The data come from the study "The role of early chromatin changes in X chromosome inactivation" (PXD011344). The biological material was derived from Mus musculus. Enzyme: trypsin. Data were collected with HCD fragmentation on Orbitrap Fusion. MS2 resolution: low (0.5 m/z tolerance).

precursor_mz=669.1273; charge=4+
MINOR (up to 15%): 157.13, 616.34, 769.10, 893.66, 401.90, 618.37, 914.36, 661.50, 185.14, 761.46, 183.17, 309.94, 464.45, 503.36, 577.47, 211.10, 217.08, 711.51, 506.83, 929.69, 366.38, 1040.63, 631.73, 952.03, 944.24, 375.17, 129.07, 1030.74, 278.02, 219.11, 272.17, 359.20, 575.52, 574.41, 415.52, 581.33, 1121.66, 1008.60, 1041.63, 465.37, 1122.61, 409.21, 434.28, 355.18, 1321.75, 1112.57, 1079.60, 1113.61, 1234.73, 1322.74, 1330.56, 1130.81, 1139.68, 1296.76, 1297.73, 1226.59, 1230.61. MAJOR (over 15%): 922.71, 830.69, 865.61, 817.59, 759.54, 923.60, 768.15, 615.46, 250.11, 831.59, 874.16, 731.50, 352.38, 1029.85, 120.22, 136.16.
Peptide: ALYNRLVPLVNGVREFSEIQLSR (good)
Modifications: none
Explained intensity: 50%
Bond coverage: 10 of 22
Source protein: Monofunctional C1-tetrahydrofolate synthase, mitochondrial (Mthfd1l, Q3V3R1)
Residues: 516-538
Organism: Mus musculus
Residues the ladder does not order: A1-L2, Y3-R5, N11-E18, L21-R23
Peak labels: y16 2+ = 922.71; y21 3+ or b7 = 830.69; y14 2+ = 817.59; y13 2+ = 768.15; y16 3+ = 615.46; y15 2+ = 874.16; b6 = 731.50; b18 2+ = 1029.85; F immonium = 120.22; Y immonium = 136.16; a2 or y1-H2O = 157.13; b5 = 618.37; b2 = 185.14; b5 2+ = 309.94; b8 2+ = 464.45; y4 = 503.36; b6 2+ = 366.38; b9 = 1040.63; y3 = 375.17; b10-H2O = 1121.66; b9 isotope = 1041.63; a4 = 434.28; b10 = 1139.68